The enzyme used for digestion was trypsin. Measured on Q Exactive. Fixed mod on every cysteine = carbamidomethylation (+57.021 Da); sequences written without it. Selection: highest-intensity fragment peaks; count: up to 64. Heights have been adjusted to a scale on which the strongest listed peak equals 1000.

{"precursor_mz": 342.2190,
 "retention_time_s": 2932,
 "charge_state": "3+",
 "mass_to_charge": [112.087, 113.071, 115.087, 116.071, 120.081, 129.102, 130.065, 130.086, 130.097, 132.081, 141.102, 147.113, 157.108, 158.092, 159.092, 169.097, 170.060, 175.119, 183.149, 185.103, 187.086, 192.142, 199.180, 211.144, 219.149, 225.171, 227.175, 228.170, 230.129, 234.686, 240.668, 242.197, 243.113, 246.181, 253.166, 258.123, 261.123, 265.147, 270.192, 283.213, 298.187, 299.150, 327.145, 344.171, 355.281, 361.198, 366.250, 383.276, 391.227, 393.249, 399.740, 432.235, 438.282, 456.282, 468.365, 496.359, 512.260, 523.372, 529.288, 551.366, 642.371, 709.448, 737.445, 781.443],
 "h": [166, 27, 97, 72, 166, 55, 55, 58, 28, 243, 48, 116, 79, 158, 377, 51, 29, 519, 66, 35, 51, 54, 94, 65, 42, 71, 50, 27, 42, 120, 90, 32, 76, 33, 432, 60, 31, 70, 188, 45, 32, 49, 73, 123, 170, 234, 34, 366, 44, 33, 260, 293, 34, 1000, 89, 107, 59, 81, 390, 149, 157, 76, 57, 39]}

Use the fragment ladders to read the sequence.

The precursor ion (m/z 342.2190, charge 3+) has a neutral mass of 1023.635 Da.

The y ions, taken from the C-terminus, build up from water plus a proton (19.018):
y1 175.119: +156.101 = R
y2 361.198: +186.079 = W
y3 432.235: +71.037 = A
y4 529.288: +97.053 = P
y5 642.371: +113.083 = L/I
Delta mass, final y ion to intact peptide (MH+): 382.27 = residues not identified by this step

In the b series, reading runs from the N-terminus and begins at a proton (1.007):
b2 227.175: +226.168 = tentatively L/I + L/I
b3 383.276: +156.101 = R
b4 496.359: +113.083 = L/I

Combined: (226.168 Da)RLPAWR. These steps give only the mass of each gap. Each L may be isoleucine.

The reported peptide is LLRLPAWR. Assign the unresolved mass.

226.168 Da is LL, whose residues add up to 226.168.
Its calculated mass is 1023.634 Da, and the precursor gives 1023.635.

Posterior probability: 0.99
Ion assignments: 175.12 [y1], 361.20 [y2], 432.24 [y3], 529.29 [y4], 265.15 [y4^2], 642.37 [y5], 399.74 [y6^2], 456.28 [y7^2], 227.18 [b2], 383.28 [b3], 192.14 [b3^2], 496.36 [b4], 157.11 [y1-H2O], 158.09 [y1-NH3], 344.17 [y2-NH3], 512.26 [y4-NH3], 781.44 [y6-NH3], 391.23 [y6-NH3^2], 366.25 [b3-NH3], 199.18 [a2], 355.28 [a3], 468.37 [a4], 141.10 [int PA-CO], 169.10 [int PA], 183.15 [int LP-CO], 211.14 [int LP], 230.13 [int AW-CO], 242.20 [int LR-CO], 258.12 [int AW], 270.19 [int LR], 438.28 [int RLPA], 112.09 [imm. R-NH3], 159.09 [imm. W]